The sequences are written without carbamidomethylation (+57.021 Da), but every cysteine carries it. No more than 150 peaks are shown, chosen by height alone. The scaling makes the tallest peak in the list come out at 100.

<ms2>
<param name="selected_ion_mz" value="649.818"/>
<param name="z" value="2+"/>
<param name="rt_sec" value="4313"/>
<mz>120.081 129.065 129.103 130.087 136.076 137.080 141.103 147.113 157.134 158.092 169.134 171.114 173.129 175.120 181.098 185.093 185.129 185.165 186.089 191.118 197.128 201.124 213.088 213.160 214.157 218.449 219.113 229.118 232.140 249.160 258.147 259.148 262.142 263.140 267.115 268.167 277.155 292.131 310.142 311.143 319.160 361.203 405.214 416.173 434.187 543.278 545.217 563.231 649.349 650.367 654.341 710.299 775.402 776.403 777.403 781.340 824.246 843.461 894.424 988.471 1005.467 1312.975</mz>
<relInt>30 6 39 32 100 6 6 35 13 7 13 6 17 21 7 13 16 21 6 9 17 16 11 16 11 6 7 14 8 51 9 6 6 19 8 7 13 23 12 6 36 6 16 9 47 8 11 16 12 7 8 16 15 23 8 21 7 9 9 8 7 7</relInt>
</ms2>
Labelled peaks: immonium Y at 136.076 | a(2)+ at 249.160 | y(4)+ at 434.187 | y(1)-H2O+ at 129.103 | y(3)+ at 319.160 | y(1)+ at 147.113 | y(1)-NH3+ at 130.087 | immonium F at 120.081 | YQ internal at 292.131 | y(7)+ at 781.340 | b(3)+ at 405.214 | y(6)+ at 710.299 | IA internal at 185.129 | y(5)+ at 563.231 | IA-CO internal at 157.134 | b(2)+ at 277.155 | y(5)-H2O+ at 545.217 | y(4)-H2O+ at 416.173 | AF-CO internal at 191.118 | y(8)+ at 894.424 | y(9)-NH3+ at 1005.467 | AF internal at 219.113 | immonium Y 13C at 137.080 | y(2)+ at 262.142
Call: IYQIAFEN(deam)GDK (high, 99%)
PTMs: deamidation on N8
Cleavages seen: 9 of 10
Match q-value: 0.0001
Protein: DNA topoisomerase 4 subunit B (parE, B4F2J3)
Location: 137-147
Organism: Proteus mirabilis
Precursor neutral mass: 1297.621 Da

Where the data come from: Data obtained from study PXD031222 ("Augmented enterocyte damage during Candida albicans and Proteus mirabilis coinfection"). Species in the dataset: Candida albicans and Proteus mirabilis HI4320. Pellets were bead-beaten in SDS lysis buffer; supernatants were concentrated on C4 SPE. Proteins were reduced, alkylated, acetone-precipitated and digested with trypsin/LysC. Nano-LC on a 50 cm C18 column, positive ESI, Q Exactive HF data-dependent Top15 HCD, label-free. Experimental condition: strain: HI4320; medium: KBM cell culture medium; treatment: none (unconditioned medium); time: 5 h. Proteolytic enzyme: trypsin. Data were collected on Q Exactive HF.